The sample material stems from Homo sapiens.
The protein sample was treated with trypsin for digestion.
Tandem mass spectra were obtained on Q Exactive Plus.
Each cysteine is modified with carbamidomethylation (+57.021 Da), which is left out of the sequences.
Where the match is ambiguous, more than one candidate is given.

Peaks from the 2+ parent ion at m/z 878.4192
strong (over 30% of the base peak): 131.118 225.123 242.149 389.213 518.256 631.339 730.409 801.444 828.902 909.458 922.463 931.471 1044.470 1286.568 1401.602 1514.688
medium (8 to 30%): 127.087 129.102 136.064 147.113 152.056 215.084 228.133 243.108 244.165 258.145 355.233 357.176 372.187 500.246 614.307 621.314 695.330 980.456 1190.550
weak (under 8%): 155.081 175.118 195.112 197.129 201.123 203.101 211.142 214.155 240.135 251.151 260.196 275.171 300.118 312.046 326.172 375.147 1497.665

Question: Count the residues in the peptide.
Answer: A total of 14 residues.

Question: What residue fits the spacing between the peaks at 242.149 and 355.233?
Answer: The difference is 113.084, which corresponds to leucine or isoleucine (L/I), residue mass 113.084.

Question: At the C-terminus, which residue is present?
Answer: Lysine (K).

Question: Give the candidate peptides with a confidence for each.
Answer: LQLDNQY[+79.9663]AVLENQK
ID confidence: high

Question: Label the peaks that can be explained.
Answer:
147.113 y1 +K
275.171 y2 +Q
389.213 y3 +N
518.256 y4 +E
631.339 y5 +L
730.409 y6 +V
801.444 y7 +A
1044.470 y8 +Y[+79.9663]
1286.568 y10 +NQ
1401.602 y11 +D
1514.688 y12 +L
242.149 b2 +LQ
355.233 b3 +L
129.102 y1-18
258.145 y2-17
372.187 y3-17
500.246 y4-18
614.307 y5-17
1497.665 y12-17
225.123 b2-17
695.330 b6-17
214.155 a2
243.108 int NQ
357.176 int QLD

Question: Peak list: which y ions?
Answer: y1, y2, y3, y4, y5, y6, y7, y8, y10, y11 and y12.

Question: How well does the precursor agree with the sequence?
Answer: The expected m/z is 878.4193, making the error -0.1 ppm.